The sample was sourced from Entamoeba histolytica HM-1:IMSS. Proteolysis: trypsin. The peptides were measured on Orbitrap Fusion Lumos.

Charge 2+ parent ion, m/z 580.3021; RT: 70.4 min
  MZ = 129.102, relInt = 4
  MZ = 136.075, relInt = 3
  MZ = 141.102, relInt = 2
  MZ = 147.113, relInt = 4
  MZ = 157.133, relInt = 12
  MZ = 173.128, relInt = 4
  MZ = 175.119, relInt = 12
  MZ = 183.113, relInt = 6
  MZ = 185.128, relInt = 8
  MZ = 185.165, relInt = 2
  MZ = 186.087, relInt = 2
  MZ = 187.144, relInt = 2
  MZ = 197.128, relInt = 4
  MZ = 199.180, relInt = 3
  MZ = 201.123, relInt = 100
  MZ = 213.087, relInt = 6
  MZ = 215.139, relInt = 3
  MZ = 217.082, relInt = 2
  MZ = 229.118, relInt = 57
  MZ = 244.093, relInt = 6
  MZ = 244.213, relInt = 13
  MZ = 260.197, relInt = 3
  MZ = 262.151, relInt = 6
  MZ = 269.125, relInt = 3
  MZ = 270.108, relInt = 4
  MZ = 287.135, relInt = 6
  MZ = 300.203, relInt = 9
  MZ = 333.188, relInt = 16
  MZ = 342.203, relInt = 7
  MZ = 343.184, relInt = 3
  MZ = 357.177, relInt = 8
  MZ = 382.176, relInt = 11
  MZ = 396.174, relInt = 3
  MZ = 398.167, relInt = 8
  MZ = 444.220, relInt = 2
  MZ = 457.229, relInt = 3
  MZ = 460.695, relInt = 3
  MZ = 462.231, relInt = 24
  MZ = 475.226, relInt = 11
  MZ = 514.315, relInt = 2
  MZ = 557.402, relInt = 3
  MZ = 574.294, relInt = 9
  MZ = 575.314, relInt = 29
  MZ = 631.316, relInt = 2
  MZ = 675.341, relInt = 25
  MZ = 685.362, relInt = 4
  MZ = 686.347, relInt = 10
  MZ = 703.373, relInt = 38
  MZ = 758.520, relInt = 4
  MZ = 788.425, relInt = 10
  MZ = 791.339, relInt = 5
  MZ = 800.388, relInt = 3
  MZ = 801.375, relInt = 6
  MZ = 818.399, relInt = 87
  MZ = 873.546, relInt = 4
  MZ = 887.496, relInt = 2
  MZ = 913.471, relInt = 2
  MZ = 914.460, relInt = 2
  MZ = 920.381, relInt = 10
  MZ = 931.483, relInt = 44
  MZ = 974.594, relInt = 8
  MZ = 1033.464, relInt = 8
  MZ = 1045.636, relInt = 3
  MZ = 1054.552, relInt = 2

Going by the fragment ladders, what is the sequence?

Precursor (2+) at m/z 580.3021: neutral mass 1158.590 Da.

Starting from water plus a proton (19.018), the y series reads from the C-terminus:
y1 175.119: +156.101 = R
y2 262.151: +87.032 = S
y3 333.188: +71.037 = A
y4 462.231: +129.043 = E
y5 575.314: +113.083 = L/I
y6 703.373: +128.059 = Q
y7 818.399: +115.026 = D
y8 931.483: +113.084 = L/I
MH+ exceeds the last y ion by 228.11, corresponding to a gap that may be D + L/I, or E + V (this step gives no order)

For the b series, read from the N-terminus and start from a proton (1.007):
b2 229.118: +228.111 = a gap that may be D + L/I, or E + V, or M + P (this step gives no order)
b3 342.203: +113.085 = L/I
b4 457.229: +115.026 = D

So far the sequence reads <gap 228.111>LDQLEASR, with masses in place of the unread parts. Each L may be isoleucine.

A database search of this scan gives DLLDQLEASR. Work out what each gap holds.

Gap 228.111 -> DL (228.111)
Total: 1158.588 Da calculated, 1158.590 Da from the precursor.

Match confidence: 99%
Fragment matches: 175.119 (y1+), 201.123 (a2+), 229.118 (b2+), 244.093 (internal-DQ), 262.151 (y2+), 333.188 (y3+), 342.203 (b3+), 343.184 (y6-H2O++), 357.177 (internal-LDQ), 444.220 (y4-H2O+), 457.229 (b4+), 462.231 (y4+), 575.314 (y5+), 685.362 (y6-H2O+), 686.347 (y6-NH3+), 703.373 (y6+), 800.388 (y7-H2O+), 801.375 (y7-NH3+), 818.399 (y7+), 913.471 (y8-H2O+), 914.460 (y8-NH3+), 931.483 (y8+)